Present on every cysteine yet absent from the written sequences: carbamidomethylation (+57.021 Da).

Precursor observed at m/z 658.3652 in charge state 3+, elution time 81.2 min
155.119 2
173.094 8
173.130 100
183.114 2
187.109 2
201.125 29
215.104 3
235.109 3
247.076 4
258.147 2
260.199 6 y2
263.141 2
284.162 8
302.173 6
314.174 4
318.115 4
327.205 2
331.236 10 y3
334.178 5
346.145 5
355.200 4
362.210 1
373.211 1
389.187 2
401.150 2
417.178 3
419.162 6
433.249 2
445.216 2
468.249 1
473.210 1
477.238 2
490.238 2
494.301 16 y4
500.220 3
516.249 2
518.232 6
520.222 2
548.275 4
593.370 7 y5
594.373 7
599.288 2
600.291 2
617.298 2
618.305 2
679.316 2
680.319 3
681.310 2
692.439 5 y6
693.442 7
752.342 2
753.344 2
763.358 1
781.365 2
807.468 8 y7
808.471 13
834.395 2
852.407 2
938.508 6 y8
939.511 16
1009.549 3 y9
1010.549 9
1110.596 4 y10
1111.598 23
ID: (ac)-HAKRKTVTAMDVVYALK
P(correct): 90%
Could also be: none
Modified residues: acetylation on the N-terminus
Precursor error: -9.6 ppm
Intensity explained: 16%
Cleavages seen: 9 of 16
Source protein: Histone H4 (H4C1, P62805)
Location: 76-92
Protein's organism: Homo sapiens
Measured neutral mass: 1972.074 Da

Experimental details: Biological source: Homo sapiens. Pilot test of a modified Multiplexed Inhibitor Bead (MIB) assay, where kinases captured on beads carrying covalently bound inhibitors are released by on-bead trypsin digestion. This dataset holds triplicate runs acquired on three different days to assess the assay's reproducibility. The wider study uses three human cancer cell lines treated with cisplatin and docetaxel. Sample conditions: extract: multiplexed inhibitor bead enrichment, on-bead trypsin digestion; method: Q Exactive LC-MS/MS. Ions fragmented via HCD.